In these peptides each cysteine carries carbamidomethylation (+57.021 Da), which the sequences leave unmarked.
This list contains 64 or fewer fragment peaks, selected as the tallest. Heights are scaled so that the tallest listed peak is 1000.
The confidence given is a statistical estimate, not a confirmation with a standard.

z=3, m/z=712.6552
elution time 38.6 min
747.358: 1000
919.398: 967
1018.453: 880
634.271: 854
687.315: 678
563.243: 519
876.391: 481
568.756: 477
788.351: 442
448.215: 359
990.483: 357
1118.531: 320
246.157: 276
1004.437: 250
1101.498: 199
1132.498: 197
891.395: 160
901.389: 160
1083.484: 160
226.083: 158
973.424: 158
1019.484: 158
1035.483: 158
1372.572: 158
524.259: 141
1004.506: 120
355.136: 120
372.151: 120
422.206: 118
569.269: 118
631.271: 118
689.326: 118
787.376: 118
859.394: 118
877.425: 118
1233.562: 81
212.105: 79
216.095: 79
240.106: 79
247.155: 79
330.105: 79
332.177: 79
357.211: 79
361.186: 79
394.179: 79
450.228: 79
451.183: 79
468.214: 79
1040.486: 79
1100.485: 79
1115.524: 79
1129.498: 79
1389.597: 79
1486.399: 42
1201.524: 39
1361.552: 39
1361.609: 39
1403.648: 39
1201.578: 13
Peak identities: {"y2 +AR": 246.157, "y3 +D": 361.186, "y4 +S": 448.215, "y5 +D": 563.243, "y6 +A": 634.271, "y7 +L": 747.358, "y8 +E": 876.391, "b6": 687.315, "b7 +T": 788.351, "b8 +M": 919.398, "b9 +V": 1018.453, "b10 +N": 1132.498, "b12 +QE": 1389.597, "b14(2+) +LA": 787.376, "y4-NH3(2+)": 216.095, "y8-NH3": 859.394, "y10-H2O": 1100.485, "y10-NH3": 1101.498, "y17-H2O(2+)": 973.424, "b8-H2O": 901.389, "b12-NH3": 1372.572, "a8": 891.395, "a12": 1361.609, "int NQE": 372.151}
Rank 1: ATRNEDTMVNQELADSDAR 99%
Mods: none | Chemical formula: C83H138N28O36S | Theoretical neutral mass: 2134.9549 Da | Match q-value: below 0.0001 | Order taken from the database: A1-D6, A18-R19

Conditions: The analysed material came from Oncorhynchus mykiss. The sample: material: posterior intestinal mucosa; treatment: mock exposure (sterile tryptic soya broth); time: 3 days post exposure; extract: FASP tryptic digest. Enzymatic digestion was performed using trypsin. Instrument used: TripleTOF 5600.